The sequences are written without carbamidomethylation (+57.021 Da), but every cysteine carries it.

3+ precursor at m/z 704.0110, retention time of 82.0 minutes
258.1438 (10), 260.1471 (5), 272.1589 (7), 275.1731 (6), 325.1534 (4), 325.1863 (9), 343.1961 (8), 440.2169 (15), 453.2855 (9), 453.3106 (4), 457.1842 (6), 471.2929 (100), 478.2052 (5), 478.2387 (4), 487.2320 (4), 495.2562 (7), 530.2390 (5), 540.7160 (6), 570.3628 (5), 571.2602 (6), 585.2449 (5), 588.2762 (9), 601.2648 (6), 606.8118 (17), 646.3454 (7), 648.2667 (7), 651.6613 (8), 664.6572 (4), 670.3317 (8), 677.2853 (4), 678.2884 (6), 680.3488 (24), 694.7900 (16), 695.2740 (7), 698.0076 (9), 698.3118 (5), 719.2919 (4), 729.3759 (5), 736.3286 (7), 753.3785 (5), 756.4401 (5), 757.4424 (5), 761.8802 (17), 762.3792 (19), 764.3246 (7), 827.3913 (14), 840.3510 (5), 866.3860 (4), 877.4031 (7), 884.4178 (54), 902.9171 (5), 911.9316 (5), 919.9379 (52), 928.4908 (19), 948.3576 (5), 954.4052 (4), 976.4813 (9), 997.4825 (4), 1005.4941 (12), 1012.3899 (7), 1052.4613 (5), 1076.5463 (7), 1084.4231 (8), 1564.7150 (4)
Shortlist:
1) TGLANMYFHFGDWVPVQK - confident, 99%
Molecular formula: C100H140N24O25S | Explained intensity: 65% | Bonds covered: 13 of 17 | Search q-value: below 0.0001 | Neutral mass: 2109.011 Da | Order taken from the database: H9-F10, G11-D12, P15-V16, Q17-K18
Fragment ions:
258.1438 10 y2-NH3
260.1471 5 ?
272.1589 7 b3
275.1731 6 y2
325.1534 4 ?
325.1863 9 b4-H2O
343.1961 8 b4
440.2169 15 b5-NH3
453.2855 9 y4-H2O
453.3106 4 ?
457.1842 6 int. HFGD
471.2929 100 y4
478.2052 5 ?
478.2387 4 ?
487.2320 4 ?
495.2562 7 ?
530.2390 5 ?
540.7160 6 ?
570.3628 5 y5
571.2602 6 b6-NH3
585.2449 5 ?
588.2762 9 b6
601.2648 6 ?
606.8118 17 y10²⁺
646.3454 7 ?
648.2667 7 ?
651.6613 8 ?
664.6572 4 ?
670.3317 8 y17³⁺
677.2853 4 ?
678.2884 6 ?
680.3488 24 y11²⁺
694.7900 16 ?
695.2740 7 ?
698.0076 9 p-H2O³⁺
698.3118 5 ?
719.2919 4 ?
729.3759 5 ?
736.3286 7 ?
753.3785 5 y12-NH3²⁺
756.4401 5 y6
757.4424 5 ?
761.8802 17 y12²⁺
762.3792 19 y12²⁺ M+1
764.3246 7 ?
827.3913 14 y13²⁺
840.3510 5 ?
866.3860 4 ?
877.4031 7 ?
884.4178 54 y14²⁺
902.9171 5 ?
911.9316 5 ?
919.9379 52 y15²⁺
928.4908 19 y8
948.3576 5 ?
954.4052 4 ?
976.4813 9 y16²⁺
997.4825 4 ?
1005.4941 12 ?
1012.3899 7 ?
1052.4613 5 ?
1076.5463 7 ?
1084.4231 8 ?
1564.7150 4 ?

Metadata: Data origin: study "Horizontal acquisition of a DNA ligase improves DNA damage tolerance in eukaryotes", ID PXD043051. The sample under study is from Adineta vaga. Sample conditions: material: whole animal soluble protein extract. Digest: trypsin. Spectra were acquired on timsTOF Pro.